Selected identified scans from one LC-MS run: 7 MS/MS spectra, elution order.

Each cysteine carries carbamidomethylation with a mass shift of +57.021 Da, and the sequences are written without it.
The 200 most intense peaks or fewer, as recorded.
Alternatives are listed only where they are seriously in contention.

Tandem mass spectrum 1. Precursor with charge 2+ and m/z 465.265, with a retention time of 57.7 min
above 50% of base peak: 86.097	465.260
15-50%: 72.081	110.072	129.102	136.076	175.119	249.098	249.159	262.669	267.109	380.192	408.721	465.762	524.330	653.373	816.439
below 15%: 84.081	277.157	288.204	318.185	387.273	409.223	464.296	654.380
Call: IYEHVLR
Reliability: 99%
Precursor neutral mass: 928.515 Da | Order taken from the database: none
Annotation:
- y1, 175.119
- y2, 288.204
- y3, 387.273
- y4, 524.330
- y4²⁺, 262.669
- y5, 653.373
- y6, 816.439
- y6²⁺, 408.721
- b2, 277.157
- y5-H2O²⁺, 318.185
- a2, 249.159
- int. EH-H2O, 249.098
- int. EH, 267.109
- V immonium, 72.081
- L/I immonium, 86.097
- H immonium, 110.072
- Y immonium, 136.076
- y6²⁺ iso1, 409.223
- y5 iso1, 654.380

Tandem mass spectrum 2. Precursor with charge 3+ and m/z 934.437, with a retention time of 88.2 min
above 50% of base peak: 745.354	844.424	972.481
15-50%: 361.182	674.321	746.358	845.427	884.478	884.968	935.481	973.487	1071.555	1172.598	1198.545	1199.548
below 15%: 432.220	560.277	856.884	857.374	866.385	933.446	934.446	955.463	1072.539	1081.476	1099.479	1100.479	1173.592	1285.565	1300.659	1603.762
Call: EAVHTMNTSQVSSEQTVQVANQAGER
Reliability: 99%
Precursor neutral mass: 2800.289 Da | Order taken from the database: E1-Q10, S13-E14, G24-R26
Annotation:
- y3, 361.182
- y4, 432.220
- y5, 560.277
- y6, 674.321
- y7, 745.354
- y8, 844.424
- y9, 972.481
- y10, 1071.555
- y11, 1172.598
- y12, 1300.659
- y15, 1603.762
- b10, 1099.479
- b11, 1198.545
- b12, 1285.565
- y9-NH3, 955.463
- b8-H2O, 866.385
- b10-H2O, 1081.476
- b16-H2O²⁺, 856.884
- b16-NH3²⁺, 857.374
- y7 iso1, 746.358
- y8 iso1, 845.427
- y9 iso1, 973.487
- b10 iso1, 1100.479
- y11 iso1, 1173.592
- b11 iso1, 1199.548

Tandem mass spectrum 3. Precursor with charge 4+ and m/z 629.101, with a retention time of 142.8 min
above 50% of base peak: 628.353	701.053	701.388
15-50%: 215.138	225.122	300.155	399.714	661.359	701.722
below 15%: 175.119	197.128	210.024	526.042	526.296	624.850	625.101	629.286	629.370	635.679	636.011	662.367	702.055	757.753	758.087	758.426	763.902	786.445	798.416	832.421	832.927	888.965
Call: ELGLPVKLHAEQLSSLHGSSLAAR
Reliability: 90%
Precursor neutral mass: 2512.375 Da | Order taken from the database: E1-L2, P5-V6, A10-L16, G18-A23
Annotation:
- y1, 175.119
- y7, 661.359
- y8, 798.416
- y8²⁺, 399.714
- y15²⁺, 763.902
- y16²⁺, 832.421
- y17²⁺, 888.965
- y18³⁺, 635.679
- y20³⁺, 701.053
- y22³⁺, 757.753
- b3, 300.155
- b2-H2O, 225.122
- a2, 215.138
- p-NH3⁴⁺, 624.850
- int. PV, 197.128
- p-NH3⁴⁺ iso1, 625.101
- y18³⁺ iso1, 636.011
- y7 iso1, 662.367
- y20³⁺ iso1, 701.388
- y20³⁺ iso2, 701.722
- y20³⁺ iso3, 702.055
- y22³⁺ iso1, 758.087
- y22³⁺ iso2, 758.426
- y16²⁺ iso1, 832.927

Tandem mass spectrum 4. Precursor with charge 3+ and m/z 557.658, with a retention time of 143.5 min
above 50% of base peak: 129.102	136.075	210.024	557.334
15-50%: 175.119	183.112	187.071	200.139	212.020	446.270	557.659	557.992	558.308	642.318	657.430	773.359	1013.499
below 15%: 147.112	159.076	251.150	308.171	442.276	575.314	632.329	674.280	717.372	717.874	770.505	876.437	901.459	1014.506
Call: RINEEMKIAAAIALK
Reliability: 90%
Precursor neutral mass: 1669.952 Da | Order taken from the database: R1-E5, A9-L14
Annotation:
- y1, 147.112
- y7, 657.430
- y8, 770.505
- b5, 642.318
- b6, 773.359
- b7, 901.459
- y1-H2O, 129.102
- p³⁺, 557.659
- p³⁺ iso1, 557.992
Probably co-isolated: QVGEYDVAVHLHSDVEATVR, charge 4, m/z 556.78; its peaks: y1 175.119, y4 446.270, y5 575.314, y8 876.437, y9 1013.499

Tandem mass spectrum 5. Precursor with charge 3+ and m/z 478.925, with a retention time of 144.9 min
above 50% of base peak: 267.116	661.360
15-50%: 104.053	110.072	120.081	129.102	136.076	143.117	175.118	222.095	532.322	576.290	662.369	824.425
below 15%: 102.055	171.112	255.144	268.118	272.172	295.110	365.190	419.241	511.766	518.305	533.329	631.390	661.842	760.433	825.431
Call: LGIEDFELSQKR
Reliability: 99%
Precursor neutral mass: 1433.753 Da | Order taken from the database: L1-G2, D5-F6, S9-K11
Annotation:
- y1, 175.118
- y4, 518.305
- y5, 631.390
- y6, 760.433
- y8²⁺, 511.766
- y9²⁺, 576.290
- b2, 171.112
- a2, 143.117
- E immonium, 102.055
- F immonium, 120.081

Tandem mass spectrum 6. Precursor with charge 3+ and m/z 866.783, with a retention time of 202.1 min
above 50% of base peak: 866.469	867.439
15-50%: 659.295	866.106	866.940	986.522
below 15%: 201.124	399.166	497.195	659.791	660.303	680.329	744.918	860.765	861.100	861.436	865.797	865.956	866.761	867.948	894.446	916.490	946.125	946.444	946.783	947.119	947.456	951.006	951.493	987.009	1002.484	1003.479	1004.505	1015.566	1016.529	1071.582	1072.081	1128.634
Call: QAEQGLALADETGSVIVEIQDGAKR
Reliability: 90%
Precursor neutral mass: 2597.327 Da | Order taken from the database: Q1-Q4, G5-L6, A9-V15, E18-R25
Annotation:
- y8, 916.490
- y9, 1015.566
- y10, 1128.634
- y17²⁺, 894.446
- y18²⁺, 951.006
- y19²⁺, 986.522
- y21²⁺, 1071.582
- b5-NH3, 497.195
- b7-H2O, 680.329
- p-H2O³⁺, 860.765
- p-H2O³⁺ iso1, 861.100
- p-H2O³⁺ iso2, 861.436
- y21²⁺ iso1, 1072.081

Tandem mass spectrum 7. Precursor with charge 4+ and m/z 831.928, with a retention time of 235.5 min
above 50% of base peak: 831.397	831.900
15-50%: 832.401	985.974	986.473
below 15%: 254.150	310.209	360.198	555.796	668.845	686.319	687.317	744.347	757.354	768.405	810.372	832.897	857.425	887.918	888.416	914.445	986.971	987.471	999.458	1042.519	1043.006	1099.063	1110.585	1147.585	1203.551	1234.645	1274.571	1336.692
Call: ISAAAADSGIGLTLLPVLYSHAGFGGQAPNDGQR
Reliability: 90%
Precursor neutral mass: 3323.683 Da | Order taken from the database: I1-G9, L12-T13, P16-V17, L18-H21, G23-F24, G25-Q27, P29-D31, G32-R34
Annotation:
- y3, 360.198
- y6, 686.319
- y7, 757.354
- y10, 999.458
- y12, 1203.551
- y13, 1274.571
- y17²⁺, 887.918
- y19²⁺, 985.974
- y20²⁺, 1042.519
- y21²⁺, 1099.063
- y24²⁺, 1234.645
- b9, 744.347
- b10, 857.425
- b11, 914.445
- b3-H2O, 254.150
- b13-H2O, 1110.585
- int. LPV, 310.209
- y6 iso1, 687.317
- y17²⁺ iso1, 888.416
- y19²⁺ iso1, 986.473
- y19²⁺ iso2, 986.971
- y19²⁺ iso3, 987.471

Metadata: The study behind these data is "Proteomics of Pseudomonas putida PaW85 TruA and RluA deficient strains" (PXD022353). The sample was obtained from Pseudomonas putida KT2440. Sample conditions: strain: PaW85 (KT2440 isogenic); material: whole cells; genotype: wild type; medium: M9 glucose + casamino acids; time: mid-log phase. The protein sample was treated with trypsin for digestion. Mass spectrometer: LTQ Orbitrap XL.